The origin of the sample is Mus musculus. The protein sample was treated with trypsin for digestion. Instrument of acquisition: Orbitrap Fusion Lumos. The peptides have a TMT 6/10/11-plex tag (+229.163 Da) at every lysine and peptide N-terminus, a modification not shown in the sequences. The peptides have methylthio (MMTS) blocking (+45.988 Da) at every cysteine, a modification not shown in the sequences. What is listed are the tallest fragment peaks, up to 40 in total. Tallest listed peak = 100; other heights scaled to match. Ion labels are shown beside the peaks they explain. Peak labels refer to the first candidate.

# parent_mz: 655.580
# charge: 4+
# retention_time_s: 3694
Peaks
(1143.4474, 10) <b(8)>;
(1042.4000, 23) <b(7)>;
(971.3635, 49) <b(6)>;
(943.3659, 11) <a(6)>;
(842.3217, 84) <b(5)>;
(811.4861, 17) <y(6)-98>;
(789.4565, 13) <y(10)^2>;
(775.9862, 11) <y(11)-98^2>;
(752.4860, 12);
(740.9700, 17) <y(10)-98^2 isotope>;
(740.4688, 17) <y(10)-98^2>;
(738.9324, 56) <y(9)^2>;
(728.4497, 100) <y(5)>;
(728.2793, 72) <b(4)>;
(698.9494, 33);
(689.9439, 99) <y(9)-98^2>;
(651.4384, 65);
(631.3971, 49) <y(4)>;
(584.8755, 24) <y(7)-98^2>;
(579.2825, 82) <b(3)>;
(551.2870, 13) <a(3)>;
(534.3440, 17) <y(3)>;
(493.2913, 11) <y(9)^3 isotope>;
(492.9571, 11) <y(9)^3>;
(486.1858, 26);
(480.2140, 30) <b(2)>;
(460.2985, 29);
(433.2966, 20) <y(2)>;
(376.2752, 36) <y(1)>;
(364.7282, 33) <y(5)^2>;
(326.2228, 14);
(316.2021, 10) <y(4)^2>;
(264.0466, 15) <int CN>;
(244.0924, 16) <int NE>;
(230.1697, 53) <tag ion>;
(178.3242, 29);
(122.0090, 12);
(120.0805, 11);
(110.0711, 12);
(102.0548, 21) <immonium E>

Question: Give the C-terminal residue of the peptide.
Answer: K, that is, lysine.

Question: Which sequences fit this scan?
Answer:
  CTVCNEATPIKT(+79.97)PPTGK (0.99)